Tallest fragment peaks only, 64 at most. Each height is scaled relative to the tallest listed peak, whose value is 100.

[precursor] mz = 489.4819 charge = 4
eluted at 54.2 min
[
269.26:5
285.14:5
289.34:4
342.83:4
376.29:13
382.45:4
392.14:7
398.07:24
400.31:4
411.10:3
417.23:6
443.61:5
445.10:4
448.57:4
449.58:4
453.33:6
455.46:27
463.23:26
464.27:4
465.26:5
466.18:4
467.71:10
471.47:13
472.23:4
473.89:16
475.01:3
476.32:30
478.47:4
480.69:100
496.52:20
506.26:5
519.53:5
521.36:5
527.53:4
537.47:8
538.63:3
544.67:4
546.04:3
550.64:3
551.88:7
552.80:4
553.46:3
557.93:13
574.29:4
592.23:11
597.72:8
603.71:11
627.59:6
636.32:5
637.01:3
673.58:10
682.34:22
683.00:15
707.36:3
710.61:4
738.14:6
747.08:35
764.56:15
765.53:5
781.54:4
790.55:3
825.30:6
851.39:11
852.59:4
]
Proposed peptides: {"FHDHFGIHLSGDESSAAK": "very high, 99%"}
Modified residues: none
Monoisotopic mass: 1953.8969 Da
Share of listed intensity explained: 45%
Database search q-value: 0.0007
Order not shown by the fragments: F1-H2, H4-H8, A16-K18
What each peak is: 285.14 (b2), 289.34 (y3), 376.29 (y4), 398.07 (b10^3), 400.31 (b3), 455.46 (b12^3), 463.23 (y5), 464.27 (y5 isotope), 473.89 (y14^3 or y10-H2O^2), 496.52 (b8^2), 557.93 (y16^3), 592.23 (y6), 603.71 (y17^3 or b17^3), 673.58 (b12-H2O^2), 682.34 (b12^2), 707.36 (y7), 747.08 (b13^2), 764.56 (y8), 765.53 (y8 isotope), 851.39 (y9), 852.59 (y9 isotope)

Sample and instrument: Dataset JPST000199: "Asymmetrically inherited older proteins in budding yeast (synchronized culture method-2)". Organism(s): Saccharomyces cerevisiae. Conditions of this sample: run type: fraction series; material: mother cells; time: one synchronized cell cycle from virgin G1 cells; fraction: 11. The sample was digested using trypsin. Measured on LTQ Orbitrap. Fragment masses are of low resolution, good to about 0.5 m/z.